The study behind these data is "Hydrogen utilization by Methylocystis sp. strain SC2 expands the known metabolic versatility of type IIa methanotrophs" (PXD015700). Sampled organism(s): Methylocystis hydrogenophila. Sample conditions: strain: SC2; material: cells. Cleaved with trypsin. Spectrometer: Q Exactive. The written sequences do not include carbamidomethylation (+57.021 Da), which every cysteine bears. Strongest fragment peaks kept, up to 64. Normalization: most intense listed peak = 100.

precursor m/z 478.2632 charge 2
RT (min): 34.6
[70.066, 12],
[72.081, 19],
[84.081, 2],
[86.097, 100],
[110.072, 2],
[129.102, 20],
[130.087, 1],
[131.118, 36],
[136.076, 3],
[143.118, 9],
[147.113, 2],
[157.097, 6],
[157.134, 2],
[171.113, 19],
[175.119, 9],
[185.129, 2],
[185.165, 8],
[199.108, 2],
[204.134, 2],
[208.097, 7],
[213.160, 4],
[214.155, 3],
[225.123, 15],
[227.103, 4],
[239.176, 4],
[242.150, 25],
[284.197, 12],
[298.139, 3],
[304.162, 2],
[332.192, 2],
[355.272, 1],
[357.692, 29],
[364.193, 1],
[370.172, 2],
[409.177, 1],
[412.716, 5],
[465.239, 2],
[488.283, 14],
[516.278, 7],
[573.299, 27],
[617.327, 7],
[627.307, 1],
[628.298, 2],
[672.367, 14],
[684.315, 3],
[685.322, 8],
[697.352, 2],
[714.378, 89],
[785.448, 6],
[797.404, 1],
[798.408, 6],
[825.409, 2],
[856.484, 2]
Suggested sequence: LQPEALER 98%
Elemental formula: C41H70N12O14; Share of listed intensity explained: 58%; Bond coverage: 5 of 7; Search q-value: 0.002; Residues whose order the peaks leave open: L1-Q2, A5-L6
Marked peaks:
70.07 → imm. P
86.10 → imm. L/I
157.13 → internal AL-CO
175.12 → y1
185.13 → internal AL
199.11 → internal PE-CO
214.16 → a2
225.12 → b2-NH3
227.10 → internal PE
242.15 → b2
298.14 → internal PEA
304.16 → y2
357.69 → y6++
412.72 → y7-H2O++
488.28 → y4
617.33 → y5
697.35 → y6-NH3
714.38 → y6
825.41 → y7-NH3